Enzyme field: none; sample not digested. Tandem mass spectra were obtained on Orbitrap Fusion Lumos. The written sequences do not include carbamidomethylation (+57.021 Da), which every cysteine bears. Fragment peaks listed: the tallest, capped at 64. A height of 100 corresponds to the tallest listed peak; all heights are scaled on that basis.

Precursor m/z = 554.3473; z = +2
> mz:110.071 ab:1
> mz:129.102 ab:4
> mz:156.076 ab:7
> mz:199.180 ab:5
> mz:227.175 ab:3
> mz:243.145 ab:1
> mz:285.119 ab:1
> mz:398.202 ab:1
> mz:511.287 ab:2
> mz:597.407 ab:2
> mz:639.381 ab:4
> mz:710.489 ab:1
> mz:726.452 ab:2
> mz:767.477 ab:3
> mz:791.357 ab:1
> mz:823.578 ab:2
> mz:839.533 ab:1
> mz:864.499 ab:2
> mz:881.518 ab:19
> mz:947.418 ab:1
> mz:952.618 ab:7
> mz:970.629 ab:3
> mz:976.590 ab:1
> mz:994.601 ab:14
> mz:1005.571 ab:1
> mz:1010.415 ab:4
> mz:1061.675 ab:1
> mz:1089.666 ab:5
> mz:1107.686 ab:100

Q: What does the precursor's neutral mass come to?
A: Computed: 1106.680 Da. Method: (m/z − 1.00728) × 2.

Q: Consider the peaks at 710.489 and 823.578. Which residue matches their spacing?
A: Gap: 113.089 | Match: leucine or isoleucine (L/I) | Residue mass: 113.084

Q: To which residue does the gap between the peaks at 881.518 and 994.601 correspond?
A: The observed gap, 113.083, agrees with the residue mass of leucine or isoleucine (L/I), 113.084.

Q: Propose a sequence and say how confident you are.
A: ILNKKLLEH - almost certain

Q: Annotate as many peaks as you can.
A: [(156.08, "y1"), (285.12, "y2"), (398.20, "y3"), (511.29, "y4"), (639.38, "y5"), (767.48, "y6"), (881.52, "y7"), (994.60, "y8"), (227.18, "b2"), (597.41, "b5"), (710.49, "b6"), (823.58, "b7"), (952.62, "b8"), (864.50, "y7-NH3"), (976.59, "y8-H2O"), (199.18, "a2"), (1107.69, "precursor"), (110.07, "Imm-H")]

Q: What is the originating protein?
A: Microtubule cross-linking factor 1 (MTCL1, Q9Y4B5), residues 1852 to 1860.

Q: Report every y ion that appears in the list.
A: y1, y2, y3, y4, y5, y6, y7 and y8.

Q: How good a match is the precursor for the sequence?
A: Theoretical m/z 554.3479; mass error -1.0 ppm.

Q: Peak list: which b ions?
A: b2, b5, b6, b7 and b8.